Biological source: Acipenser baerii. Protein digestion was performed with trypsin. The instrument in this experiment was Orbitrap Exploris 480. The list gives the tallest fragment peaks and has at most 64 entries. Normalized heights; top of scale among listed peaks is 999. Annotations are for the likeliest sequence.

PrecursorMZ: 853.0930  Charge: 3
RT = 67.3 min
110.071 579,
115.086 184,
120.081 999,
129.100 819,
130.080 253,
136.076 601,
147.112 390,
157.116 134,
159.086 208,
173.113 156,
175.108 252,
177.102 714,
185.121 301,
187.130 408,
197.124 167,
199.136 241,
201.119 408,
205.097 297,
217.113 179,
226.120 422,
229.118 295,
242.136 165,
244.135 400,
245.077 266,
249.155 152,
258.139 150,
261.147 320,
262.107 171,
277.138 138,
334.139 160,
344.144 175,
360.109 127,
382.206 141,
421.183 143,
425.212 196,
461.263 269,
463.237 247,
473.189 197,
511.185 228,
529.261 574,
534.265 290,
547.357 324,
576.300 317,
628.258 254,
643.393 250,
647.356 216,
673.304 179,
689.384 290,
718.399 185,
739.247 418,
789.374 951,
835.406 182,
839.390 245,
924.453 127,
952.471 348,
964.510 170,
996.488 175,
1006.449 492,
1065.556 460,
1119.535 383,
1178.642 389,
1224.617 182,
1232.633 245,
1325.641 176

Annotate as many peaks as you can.
y1 +K: 147.112
y4 +SLN: 461.263
y5 +D: 576.300
y6 +I: 689.384
y11: 1224.617
y12 +T: 1325.641
b2 +LD: 229.118
b3 +D: 344.144
b4 +E: 473.189
b9: 1006.449
b10 +L: 1119.535
b11 +L: 1232.633
y7-NH3: 835.406
internal PDHA: 421.183
internal PDHAL: 534.265
internal PDHALL: 647.356
imm H: 110.071
imm Y: 136.076

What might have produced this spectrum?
{"LDDELPDHALLTGSDLYIDSLNK": "near certain"}

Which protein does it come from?
Cell adhesion molecule 1 (EOD39_17054, A0A444V4D3, Acipenser ruthenus), residues 281 to 303.

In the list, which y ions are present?
y1, y4, y5, y6, y11 and y12.